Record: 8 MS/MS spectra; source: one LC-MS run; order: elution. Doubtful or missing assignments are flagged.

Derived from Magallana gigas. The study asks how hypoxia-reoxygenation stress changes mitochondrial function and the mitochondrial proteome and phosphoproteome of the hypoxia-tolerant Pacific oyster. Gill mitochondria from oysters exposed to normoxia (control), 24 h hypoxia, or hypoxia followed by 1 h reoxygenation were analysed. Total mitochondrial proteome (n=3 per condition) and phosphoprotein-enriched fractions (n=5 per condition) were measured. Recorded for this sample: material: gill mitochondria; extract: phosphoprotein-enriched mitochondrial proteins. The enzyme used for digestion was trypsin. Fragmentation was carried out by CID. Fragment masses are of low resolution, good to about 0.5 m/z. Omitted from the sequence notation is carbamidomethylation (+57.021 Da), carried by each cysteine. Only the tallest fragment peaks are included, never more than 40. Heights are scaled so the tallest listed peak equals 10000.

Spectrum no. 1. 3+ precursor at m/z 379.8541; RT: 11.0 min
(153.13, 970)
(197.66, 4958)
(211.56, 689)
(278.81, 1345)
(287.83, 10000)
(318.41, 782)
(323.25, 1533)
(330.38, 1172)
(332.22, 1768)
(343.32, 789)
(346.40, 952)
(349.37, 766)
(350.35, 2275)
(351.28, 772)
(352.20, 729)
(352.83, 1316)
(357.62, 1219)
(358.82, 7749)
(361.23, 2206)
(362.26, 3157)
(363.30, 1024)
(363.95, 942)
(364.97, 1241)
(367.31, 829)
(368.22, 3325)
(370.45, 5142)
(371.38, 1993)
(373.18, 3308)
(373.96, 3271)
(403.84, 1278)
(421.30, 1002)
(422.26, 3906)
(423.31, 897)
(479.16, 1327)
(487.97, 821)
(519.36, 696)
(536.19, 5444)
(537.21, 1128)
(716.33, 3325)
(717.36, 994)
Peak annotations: nothing assigned
Peptide candidates: no peptide assigned
Observed mass: 1136.540 Da

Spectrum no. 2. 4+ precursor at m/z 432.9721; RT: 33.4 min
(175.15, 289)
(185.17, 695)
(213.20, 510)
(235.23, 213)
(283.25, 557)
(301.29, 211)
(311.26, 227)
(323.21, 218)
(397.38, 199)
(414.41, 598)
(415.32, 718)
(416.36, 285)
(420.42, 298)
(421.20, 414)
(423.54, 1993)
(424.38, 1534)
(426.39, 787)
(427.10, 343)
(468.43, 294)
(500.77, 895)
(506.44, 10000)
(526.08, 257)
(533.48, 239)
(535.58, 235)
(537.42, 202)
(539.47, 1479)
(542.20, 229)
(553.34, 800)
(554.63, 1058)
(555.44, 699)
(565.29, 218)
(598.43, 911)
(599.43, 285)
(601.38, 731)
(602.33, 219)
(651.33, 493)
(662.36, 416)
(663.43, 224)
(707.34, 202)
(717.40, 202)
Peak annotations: nothing assigned
Peptide candidates: unidentified
Observed mass: 1727.859 Da

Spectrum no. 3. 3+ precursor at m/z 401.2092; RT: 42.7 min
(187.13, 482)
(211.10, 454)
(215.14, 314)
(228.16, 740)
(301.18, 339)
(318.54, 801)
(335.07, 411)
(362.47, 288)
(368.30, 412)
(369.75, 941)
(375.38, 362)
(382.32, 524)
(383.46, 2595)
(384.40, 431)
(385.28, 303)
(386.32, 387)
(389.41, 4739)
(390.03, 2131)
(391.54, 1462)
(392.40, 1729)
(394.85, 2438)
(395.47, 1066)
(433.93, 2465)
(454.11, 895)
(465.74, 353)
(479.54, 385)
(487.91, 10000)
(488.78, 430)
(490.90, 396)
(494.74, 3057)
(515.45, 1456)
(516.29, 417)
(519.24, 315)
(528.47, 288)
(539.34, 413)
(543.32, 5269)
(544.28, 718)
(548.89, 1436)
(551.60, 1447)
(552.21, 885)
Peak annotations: nothing assigned
Peptide candidates: not identified
Observed mass: 1200.606 Da

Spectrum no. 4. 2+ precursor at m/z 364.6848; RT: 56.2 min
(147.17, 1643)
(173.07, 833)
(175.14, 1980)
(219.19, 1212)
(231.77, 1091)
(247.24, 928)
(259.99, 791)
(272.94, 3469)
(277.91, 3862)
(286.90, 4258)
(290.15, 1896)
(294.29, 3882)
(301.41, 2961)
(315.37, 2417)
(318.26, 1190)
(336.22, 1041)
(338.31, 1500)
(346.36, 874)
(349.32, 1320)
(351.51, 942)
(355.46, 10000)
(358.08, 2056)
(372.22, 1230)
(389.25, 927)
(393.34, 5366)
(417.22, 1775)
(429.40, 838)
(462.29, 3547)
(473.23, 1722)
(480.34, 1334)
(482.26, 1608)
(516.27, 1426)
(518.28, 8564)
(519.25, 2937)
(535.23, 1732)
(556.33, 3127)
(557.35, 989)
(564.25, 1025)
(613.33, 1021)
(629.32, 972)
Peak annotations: nothing assigned
Peptide candidates: no peptide assigned
Observed mass: 727.355 Da

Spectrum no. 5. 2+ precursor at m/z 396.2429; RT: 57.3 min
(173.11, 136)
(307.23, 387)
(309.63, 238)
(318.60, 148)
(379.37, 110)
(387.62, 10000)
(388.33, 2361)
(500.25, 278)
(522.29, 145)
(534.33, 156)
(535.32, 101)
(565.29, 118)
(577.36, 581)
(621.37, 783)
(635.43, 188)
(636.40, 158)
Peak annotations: 500.25 b5-H2O, 387.62 precursor-H2O^2
Peptide candidates:
  VGTFLVR	uncertain
Observed mass: 790.471 Da

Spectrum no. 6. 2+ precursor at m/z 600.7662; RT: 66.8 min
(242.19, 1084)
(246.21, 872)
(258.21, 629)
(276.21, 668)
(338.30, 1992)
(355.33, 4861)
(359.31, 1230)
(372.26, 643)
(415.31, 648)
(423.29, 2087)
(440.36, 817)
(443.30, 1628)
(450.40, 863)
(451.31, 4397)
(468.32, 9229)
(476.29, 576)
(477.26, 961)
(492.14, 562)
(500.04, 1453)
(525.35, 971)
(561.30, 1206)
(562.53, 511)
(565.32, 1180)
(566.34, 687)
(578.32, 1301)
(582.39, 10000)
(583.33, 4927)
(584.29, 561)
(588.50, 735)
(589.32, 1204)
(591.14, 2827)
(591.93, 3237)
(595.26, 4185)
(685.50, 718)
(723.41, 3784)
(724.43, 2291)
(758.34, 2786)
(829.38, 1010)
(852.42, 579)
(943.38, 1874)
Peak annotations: 595.26 y4, 758.34 y5 +Y, 829.38 y6 +A, 943.38 y7 +N, 565.32 y8^2 +W, 258.21 b2 +AW, 372.26 b3 +N, 443.30 b4 +A, 589.32 b5-NH3, 578.32 a5 or y4-NH3, 591.93 precursor-H2O^2
Peptide candidates:
  AWNAYPYCR	probable
Precursor error: -0.3 ppm
Observed mass: 1199.518 Da
Residues whose order the peaks leave open: P6-R9

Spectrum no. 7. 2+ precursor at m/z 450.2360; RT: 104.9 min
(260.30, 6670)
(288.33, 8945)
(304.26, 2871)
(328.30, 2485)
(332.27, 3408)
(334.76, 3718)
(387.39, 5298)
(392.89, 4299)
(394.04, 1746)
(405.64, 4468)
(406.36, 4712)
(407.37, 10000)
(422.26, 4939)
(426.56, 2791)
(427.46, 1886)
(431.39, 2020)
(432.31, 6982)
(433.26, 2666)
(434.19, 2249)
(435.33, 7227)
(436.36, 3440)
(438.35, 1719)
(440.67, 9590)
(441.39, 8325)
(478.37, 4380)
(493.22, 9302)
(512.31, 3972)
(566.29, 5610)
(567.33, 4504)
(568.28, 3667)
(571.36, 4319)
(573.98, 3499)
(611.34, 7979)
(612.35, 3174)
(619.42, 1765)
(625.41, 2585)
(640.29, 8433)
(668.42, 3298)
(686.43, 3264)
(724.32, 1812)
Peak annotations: nothing assigned
Peptide candidates: unknown
Observed mass: 898.457 Da

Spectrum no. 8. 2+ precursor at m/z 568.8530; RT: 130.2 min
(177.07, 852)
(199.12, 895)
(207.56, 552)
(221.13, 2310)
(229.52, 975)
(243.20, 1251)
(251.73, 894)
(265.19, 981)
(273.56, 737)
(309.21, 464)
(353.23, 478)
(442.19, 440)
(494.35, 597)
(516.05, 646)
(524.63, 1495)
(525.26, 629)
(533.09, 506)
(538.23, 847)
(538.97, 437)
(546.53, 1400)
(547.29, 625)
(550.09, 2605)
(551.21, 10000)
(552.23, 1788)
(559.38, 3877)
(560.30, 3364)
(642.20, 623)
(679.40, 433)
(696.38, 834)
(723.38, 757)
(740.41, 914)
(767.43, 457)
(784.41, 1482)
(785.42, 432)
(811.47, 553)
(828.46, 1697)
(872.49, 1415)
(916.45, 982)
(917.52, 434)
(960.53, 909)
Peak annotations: nothing assigned
Peptide candidates: unknown
Observed mass: 1135.691 Da